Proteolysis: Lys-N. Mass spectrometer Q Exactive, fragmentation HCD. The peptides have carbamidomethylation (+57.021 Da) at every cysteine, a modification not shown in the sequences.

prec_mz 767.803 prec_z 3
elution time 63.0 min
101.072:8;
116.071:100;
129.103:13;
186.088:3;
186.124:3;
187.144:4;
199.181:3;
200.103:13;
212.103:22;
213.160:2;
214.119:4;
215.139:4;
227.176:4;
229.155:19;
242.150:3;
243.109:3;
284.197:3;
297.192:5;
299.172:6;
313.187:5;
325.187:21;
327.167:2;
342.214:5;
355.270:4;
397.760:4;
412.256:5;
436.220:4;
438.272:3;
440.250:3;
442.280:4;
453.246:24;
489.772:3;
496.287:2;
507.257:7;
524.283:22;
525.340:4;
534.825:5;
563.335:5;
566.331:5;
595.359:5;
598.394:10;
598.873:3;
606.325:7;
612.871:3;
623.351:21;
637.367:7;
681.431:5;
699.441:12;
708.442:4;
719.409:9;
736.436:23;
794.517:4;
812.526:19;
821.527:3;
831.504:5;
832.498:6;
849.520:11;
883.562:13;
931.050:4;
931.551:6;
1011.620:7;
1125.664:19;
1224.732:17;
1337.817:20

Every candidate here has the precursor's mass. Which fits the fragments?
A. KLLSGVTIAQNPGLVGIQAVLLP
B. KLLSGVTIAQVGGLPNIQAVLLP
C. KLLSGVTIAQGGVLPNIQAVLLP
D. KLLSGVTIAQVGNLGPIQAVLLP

The peptide is KLLSGVTIAQGGVLPNIQAVLLP (C). Matched b and y ions by option: 13 for A, 14 for B, 17 for C and 11 for D.

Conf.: 99%
Peak annotations: 101.072 -> immonium Q, 116.071 -> y1, 186.088 -> int QG, 187.144 -> int TI-28, 199.181 -> int LL-28, 200.103 -> int AQ, 212.103 -> int PN, 213.160 -> int VL, 214.119 -> int GGV, 215.139 -> int TI, 227.176 -> int LL, 229.155 -> y2, 242.150 -> int IQ, 243.109 -> int QGG, 284.197 -> int AVL, 299.172 -> int QAV, 313.187 -> int IAQ, 325.187 -> int LPN, 355.270 -> b3, 397.760 -> b8-18^2+, 412.256 -> int IQAV, 438.272 -> int LPNI, 442.280 -> b9^2+, 453.246 -> int PNIQ, 524.283 -> int PNIQA, 534.825 -> b11^2+, 563.335 -> b12^2+, 598.394 -> b6, 612.871 -> b13^2+, 623.351 -> int PNIQAV, 681.431 -> b7-18, 699.441 -> b7, 794.517 -> b8-18, 812.526 -> b8, 831.504 -> b17^2+, 883.562 -> b9, 931.050 -> b19^2+, 931.551 -> b19^2+ isotope, 1011.620 -> b10, 1125.664 -> b12, 1224.732 -> b13, 1337.817 -> b14